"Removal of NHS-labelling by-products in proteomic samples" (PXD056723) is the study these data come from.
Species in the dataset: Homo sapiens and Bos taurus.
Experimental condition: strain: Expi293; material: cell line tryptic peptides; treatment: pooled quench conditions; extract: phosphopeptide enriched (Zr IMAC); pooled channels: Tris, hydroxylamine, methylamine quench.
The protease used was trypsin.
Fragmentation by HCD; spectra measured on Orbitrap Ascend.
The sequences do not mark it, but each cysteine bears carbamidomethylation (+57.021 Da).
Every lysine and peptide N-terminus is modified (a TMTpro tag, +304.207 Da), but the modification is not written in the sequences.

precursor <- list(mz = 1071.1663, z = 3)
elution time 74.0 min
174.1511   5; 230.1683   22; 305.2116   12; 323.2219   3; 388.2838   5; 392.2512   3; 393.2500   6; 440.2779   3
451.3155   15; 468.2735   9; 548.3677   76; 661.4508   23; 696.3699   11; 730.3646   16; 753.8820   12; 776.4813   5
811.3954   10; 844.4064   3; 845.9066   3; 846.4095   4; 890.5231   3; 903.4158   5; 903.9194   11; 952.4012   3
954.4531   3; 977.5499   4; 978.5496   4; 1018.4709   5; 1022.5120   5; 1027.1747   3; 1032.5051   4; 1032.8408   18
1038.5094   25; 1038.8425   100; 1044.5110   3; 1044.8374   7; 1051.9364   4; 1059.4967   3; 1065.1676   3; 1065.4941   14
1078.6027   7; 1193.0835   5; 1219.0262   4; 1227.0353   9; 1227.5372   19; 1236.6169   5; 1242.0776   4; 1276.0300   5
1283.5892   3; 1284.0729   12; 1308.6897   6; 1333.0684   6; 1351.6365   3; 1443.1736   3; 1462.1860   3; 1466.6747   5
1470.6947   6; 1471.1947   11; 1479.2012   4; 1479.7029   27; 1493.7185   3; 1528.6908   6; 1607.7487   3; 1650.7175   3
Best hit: YFDNKDDDS[+79.9663]DTETSNDLPK
ID confidence: secure
Mods: phosphorylation on S9
Elemental formula: C116[13C]21H211N26[15N]6O53P
Theoretical neutral mass: 3210.5063 Da
Bonds covered: 14 of 18
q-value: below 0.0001
Protein: Zinc finger protein 639 (ZNF639, Q9UID6)
Precursor neutral mass: 3210.477 Da
Residues the ladder does not order: F2-D3, K5-D6, S9-D10, T11-E12
Assigned peaks:
- y2, 548.3677
- precursor-H3PO4+++, 1038.5094
- y3, 661.4508
- b16-H3PO4++ isotope, 1227.5372
- b3, 730.3646
- y1, 451.3155
- precursor-NH3+++, 1065.4941
- b7++, 753.8820
- intact tag, 305.2116
- b6++, 696.3699
- b8++, 811.3954
- b16-H3PO4++, 1227.0353
- b1, 468.2735
- y7, 1078.6027
- y9, 1308.6897
- b16++, 1276.0300
- y4, 776.4813
- b10-H3PO4++, 903.4158
- b12-H3PO4++, 1018.4709
- b9-H3PO4++ isotope, 846.4095
- y6 isotope, 978.5496
- y6, 977.5499
- b9-H3PO4++, 845.9066
- b17-H3PO4++, 1283.5892
- b4, 844.4064
- b10++, 952.4012
- y5, 890.5231
- precursor-H2O+++, 1065.1676
- y12-H3PO4, 1607.7487
- a1, 440.2779